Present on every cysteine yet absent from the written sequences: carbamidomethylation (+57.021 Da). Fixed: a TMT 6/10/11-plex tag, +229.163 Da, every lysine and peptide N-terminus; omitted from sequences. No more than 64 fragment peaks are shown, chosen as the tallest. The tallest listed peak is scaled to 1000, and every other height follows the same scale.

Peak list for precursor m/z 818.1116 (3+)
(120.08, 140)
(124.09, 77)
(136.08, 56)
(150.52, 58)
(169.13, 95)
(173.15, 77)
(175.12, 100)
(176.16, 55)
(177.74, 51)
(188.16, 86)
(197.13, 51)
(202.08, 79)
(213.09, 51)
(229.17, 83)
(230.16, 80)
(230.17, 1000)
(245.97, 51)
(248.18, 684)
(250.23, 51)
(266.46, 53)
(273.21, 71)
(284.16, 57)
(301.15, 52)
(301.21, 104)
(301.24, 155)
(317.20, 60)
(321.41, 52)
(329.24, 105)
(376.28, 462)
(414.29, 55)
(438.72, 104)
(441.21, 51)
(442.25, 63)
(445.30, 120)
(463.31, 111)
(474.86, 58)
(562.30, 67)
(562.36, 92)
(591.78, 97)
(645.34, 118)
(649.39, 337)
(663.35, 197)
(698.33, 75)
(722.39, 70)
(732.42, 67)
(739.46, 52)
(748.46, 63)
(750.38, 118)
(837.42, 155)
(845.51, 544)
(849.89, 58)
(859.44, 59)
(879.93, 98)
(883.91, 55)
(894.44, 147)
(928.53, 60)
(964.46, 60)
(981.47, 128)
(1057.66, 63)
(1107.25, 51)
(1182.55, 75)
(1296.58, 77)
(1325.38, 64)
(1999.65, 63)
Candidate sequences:
1. SASSTSSGSNSNVLVPVSWK [near certain, 99%]
Theoretical neutral mass: 2451.3011 Da; Mass error: +4.8 ppm; Intensity explained: 50%; Protein match: Protein furry homolog (Fry, E9Q8I9); Protein positions: 2373-2392; Measured neutral mass: 2451.313 Da; Stretches of unproven order: A2-S4, N10-S11, L14-V15
Fragment matches: cleaved tag at 230.17; y5 at 845.51; y1 at 376.28; y3 at 649.39; b5 at 663.35; b7 at 837.42; b8 at 894.44; b9 at 981.47; b5-H2O at 645.34; b6 at 750.38; y2 at 562.36; b12 at 1296.58; b11 at 1182.55; a6 at 722.39; b4 at 562.30; y7 at 1057.66; y4 at 748.46; b1 at 317.20; internal PVS at 284.16; internal SNV at 301.15

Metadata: The sample was prepared from Mus musculus. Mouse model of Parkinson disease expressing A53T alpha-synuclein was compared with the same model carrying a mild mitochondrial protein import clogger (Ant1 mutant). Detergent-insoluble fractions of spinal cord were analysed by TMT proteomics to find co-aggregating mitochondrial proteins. The sample: material: spinal cord, Triton X-100 insoluble fraction; extract: 0.5% Triton X-100 insoluble fraction. Proteolysis: trypsin. The instrument used was Orbitrap Fusion Lumos.